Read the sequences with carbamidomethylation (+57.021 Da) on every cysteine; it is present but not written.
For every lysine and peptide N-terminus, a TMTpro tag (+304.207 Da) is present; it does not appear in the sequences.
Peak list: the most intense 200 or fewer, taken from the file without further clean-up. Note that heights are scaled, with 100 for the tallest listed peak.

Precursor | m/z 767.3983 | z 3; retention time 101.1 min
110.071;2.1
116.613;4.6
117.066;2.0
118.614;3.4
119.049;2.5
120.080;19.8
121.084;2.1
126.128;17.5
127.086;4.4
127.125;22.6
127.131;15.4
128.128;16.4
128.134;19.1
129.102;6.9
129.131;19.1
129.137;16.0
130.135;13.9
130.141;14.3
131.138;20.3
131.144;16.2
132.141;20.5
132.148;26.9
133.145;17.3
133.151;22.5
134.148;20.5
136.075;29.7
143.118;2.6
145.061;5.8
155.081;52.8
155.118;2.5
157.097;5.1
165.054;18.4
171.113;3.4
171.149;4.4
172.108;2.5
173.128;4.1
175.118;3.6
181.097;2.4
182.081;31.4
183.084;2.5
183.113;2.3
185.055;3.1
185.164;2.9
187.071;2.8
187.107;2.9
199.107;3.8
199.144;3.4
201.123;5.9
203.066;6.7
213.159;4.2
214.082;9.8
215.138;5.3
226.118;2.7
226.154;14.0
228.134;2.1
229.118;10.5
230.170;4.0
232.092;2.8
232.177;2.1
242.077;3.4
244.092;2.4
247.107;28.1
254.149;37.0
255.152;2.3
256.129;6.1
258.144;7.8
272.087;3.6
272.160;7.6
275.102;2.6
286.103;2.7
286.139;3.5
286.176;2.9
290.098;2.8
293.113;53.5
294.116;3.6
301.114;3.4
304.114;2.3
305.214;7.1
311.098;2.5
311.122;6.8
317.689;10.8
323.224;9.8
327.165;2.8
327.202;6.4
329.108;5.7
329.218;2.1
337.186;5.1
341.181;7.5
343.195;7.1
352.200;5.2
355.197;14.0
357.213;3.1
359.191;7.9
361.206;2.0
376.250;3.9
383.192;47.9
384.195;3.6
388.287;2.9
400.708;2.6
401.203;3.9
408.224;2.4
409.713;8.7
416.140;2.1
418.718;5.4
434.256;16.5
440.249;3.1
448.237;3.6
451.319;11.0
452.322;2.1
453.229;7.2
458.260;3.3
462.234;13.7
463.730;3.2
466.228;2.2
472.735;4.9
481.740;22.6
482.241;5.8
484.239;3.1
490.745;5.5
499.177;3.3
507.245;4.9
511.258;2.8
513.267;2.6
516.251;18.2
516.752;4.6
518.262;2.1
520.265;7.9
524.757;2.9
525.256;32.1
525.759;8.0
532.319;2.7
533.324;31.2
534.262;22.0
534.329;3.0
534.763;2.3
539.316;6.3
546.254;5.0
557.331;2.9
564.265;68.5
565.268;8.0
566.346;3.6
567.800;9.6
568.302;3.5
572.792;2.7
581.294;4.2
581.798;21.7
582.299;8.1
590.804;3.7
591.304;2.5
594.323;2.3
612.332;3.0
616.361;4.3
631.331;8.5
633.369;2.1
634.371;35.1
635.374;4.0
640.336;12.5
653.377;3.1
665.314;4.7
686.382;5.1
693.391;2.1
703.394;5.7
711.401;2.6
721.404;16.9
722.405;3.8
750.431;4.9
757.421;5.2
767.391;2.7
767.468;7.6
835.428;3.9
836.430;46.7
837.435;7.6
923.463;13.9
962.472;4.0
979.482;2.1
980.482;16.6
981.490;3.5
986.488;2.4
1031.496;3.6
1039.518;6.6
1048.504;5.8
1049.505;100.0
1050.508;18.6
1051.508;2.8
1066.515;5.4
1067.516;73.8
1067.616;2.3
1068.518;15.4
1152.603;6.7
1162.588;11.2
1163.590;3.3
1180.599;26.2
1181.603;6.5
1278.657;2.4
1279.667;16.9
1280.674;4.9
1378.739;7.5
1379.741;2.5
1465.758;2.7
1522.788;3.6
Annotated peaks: 182.081 (y(1) +Y); 311.122 (y(2) +E); 564.265 (y(5) +PGV); 665.314 (y(6) +T); 434.256 (b(1) +E); 533.324 (b(2) +V); 634.371 (b(3) +T); 721.404 (b(4) +S); 836.430 (b(5) +D); 923.463 (b(6) +S); 980.482 (b(7) +G); 1067.516 (b(8) +S); 1180.599 (b(9) +I); 1279.667 (b(10) +V); 1378.739 (b(11) +V); 1465.758 (b(12) +S); 1522.788 (b(13) +G); 293.113 (y(2)-18); 546.254 (y(5)-18); 616.361 (b(3)-18); 703.394 (b(4)-18); 962.472 (b(7)-18); 1049.505 (b(8)-18); 1162.588 (b(9)-18); 1039.518 (a(8)); 1152.603 (a(9)); 117.066 (int. SG-28); 127.086 (int. PG-28); 129.102 (int. GV-28); 143.118 (int. GL-28); 145.061 (int. SG); 155.081 (int. PG); 157.097 (int. GV); 171.113 (int. GL); 171.149 (int. VV-28); 173.128 (int. VT-28); 181.097 (int. TP-18); 183.113 (int. VT-18); 185.055 (int. SD-18); 185.164 (int. IV-28); 187.107 (int. VS); 199.107 (int. TP); 199.144 (int. VV); 201.123 (int. VT); 203.066 (int. SD); 213.159 (int. IV); 214.082 (int. SGS-18); 215.138 (int. LT); 229.118 (int. VE); 232.092 (int. SGS); 254.149 (int. PGV); 256.129 (int. TPG); 258.144 (int. GSI); 272.087 (int. SDS-18); 272.160 (int. GLT); 286.103 (int. TSD-18); 286.139 (int. GVE); 286.176 (int. VVS); 290.098 (int. SDS); 304.114 (int. TSD); 343.195 (int. VVSG); 355.197 (int. TPGV); 357.213 (int. GSIV); 359.191 (int. SGLT); 383.192 (int. PGVE); 136.075 (Imm-Y); 305.214 (tag ion); 126.128 (reporter ion); 127.125 (reporter ion); 127.131 (reporter ion); 128.128 (reporter ion); 128.134 (reporter ion); 129.131 (reporter ion); 129.137 (reporter ion); 130.135 (reporter ion); 130.141 (reporter ion); 131.138 (reporter ion); 131.144 (reporter ion); 132.141 (reporter ion); 132.148 (reporter ion); 133.145 (reporter ion); 133.151 (reporter ion); 134.148 (reporter ion); 183.084 (y(1) isotope); 255.152 (int. PGV isotope); 294.116 (y(2)-18 isotope); 384.195 (int. PGVE isotope); 534.329 (b(2) isotope); 565.268 (y(5) isotope); 635.374 (b(3) isotope); 722.405 (b(4) isotope); 837.435 (b(5) isotope); 981.490 (b(7) isotope); 1050.508 (b(8)-18 isotope); 1051.508 (b(8)-18 2nd isotope); 1068.518 (b(8) isotope); 1163.590 (b(9)-18 isotope); 1181.603 (b(9) isotope); 1280.674 (b(10) isotope); 1379.741 (b(11) isotope)
Plausible peptides: {"EVTSDSGSIVVSGLTPGVEY": "99%"}
Modifications: only the fixed ones
Chemical formula: C94[13C]7H163N21[15N]2O37
Calculated mass: 2299.1756 Da
Intensity explained: 70%
Backbone bonds with an ion: 17 of 19
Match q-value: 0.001
Protein match: Fibronectin (FN1, P02751)
Residues: 1130-1149
Taxon: Homo sapiens
Observed mass: 2299.173 Da
Cleavage: one end was not made by the enzyme

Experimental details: Material from Homo sapiens was analysed. Proteins were cut into peptides with trypsin. The spectra come from Orbitrap Exploris 480, and fragmentation was by HCD.